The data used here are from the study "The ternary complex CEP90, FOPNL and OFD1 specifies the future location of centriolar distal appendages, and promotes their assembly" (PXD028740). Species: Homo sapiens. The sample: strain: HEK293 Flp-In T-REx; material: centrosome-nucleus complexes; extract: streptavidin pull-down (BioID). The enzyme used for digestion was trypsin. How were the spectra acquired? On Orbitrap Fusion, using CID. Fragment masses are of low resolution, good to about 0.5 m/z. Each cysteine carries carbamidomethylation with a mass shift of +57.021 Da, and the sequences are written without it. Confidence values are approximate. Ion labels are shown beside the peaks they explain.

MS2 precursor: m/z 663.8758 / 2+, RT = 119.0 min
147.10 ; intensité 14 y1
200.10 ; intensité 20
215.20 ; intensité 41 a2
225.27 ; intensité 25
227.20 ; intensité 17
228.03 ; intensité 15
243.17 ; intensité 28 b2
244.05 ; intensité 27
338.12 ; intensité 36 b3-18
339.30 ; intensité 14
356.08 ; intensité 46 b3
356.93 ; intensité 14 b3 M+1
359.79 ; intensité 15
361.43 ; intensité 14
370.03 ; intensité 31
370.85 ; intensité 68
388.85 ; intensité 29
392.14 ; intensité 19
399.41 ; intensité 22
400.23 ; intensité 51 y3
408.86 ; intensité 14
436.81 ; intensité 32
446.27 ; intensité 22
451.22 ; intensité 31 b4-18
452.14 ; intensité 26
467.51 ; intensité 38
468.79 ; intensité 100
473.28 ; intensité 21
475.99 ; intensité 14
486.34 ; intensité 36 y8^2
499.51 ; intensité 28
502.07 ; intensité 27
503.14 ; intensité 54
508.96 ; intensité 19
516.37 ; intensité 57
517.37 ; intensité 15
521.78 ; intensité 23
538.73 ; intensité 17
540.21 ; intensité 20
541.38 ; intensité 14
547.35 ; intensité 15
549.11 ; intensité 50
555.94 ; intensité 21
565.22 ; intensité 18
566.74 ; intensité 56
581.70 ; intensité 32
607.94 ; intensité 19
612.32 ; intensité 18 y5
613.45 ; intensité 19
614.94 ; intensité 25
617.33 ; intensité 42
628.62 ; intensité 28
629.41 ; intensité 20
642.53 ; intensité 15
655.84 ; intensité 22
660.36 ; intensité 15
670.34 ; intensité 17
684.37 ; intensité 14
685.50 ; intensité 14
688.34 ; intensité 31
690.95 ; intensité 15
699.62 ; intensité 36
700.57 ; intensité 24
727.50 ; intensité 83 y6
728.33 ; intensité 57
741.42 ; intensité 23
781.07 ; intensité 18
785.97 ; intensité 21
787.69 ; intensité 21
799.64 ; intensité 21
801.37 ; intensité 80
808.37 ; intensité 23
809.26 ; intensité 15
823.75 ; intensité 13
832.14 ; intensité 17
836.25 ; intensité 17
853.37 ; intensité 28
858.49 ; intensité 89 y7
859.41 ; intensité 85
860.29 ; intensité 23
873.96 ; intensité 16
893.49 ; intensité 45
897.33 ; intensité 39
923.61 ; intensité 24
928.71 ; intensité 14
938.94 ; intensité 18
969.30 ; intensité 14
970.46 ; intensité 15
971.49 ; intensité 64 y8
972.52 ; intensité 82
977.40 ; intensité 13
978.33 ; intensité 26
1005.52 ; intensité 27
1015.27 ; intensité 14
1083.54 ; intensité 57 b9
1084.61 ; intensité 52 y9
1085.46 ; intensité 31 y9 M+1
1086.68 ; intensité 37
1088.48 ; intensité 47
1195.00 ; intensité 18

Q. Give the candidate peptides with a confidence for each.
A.
  EIILMDLVRPQ 0.99

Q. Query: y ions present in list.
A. y1, y3, y5, y6, y7, y8 and y9.

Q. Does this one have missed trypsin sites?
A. No.

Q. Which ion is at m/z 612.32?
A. m/z: 612.32 | Ion: y5 | Description: the last 5 residues (LVRPQ), charge 1+